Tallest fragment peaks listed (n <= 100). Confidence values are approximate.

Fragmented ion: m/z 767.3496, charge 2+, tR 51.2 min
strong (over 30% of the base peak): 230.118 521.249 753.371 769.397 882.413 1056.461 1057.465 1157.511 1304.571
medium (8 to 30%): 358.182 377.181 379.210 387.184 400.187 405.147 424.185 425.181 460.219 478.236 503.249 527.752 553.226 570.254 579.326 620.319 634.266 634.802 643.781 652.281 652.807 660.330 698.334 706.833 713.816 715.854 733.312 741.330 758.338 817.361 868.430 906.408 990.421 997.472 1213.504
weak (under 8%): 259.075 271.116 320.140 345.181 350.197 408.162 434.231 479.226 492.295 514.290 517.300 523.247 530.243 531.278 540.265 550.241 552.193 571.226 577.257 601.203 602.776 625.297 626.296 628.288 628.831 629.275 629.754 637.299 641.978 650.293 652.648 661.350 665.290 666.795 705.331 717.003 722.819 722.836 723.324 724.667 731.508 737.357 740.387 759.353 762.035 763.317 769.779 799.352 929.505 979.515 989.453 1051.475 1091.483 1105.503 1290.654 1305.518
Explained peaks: 379.21 = y3, 492.30 = y4, 579.33 = y5, 753.37 = y6, 882.41 = y7, 1056.46 = y8, 1157.51 = y9, 1304.57 = y10, 230.12 = b2, 377.18 = b3, 478.24 = b4, 652.28 = b5, 570.25 = y9-H2O^2+, 643.78 = y10-H2O^2+, 460.22 = b4-H2O, 634.27 = b5-H2O, 763.32 = b6-H2O, 758.34 = p-H2O^2+, 405.15 = int. TC(+71.04)E, 1057.47 = y8 13C
Peptide: TQFTC(+71.04)EC(+71.04)SIGFR
Match probability: 0.99
Modified residues: propionamide on C5 and propionamide on C7
Theoretical neutral mass: 1532.6752 Da
Share of listed intensity explained: 42%
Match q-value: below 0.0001
Protein match: Nidogen-1 (NID1, P14543)
Taxon: Homo sapiens
Neutral mass: 1532.685 Da
Residues whose order the peaks leave open: T1-Q2, G10-R12

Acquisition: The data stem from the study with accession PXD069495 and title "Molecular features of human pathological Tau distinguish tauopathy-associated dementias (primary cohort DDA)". Sample from Homo sapiens. Experimental condition: material: cerebral cortex; clinical group: chronic traumatic encephalopathy; extract: sarkosyl-insoluble fraction. Digestion enzyme: trypsin. MS instrument: timsTOF Pro.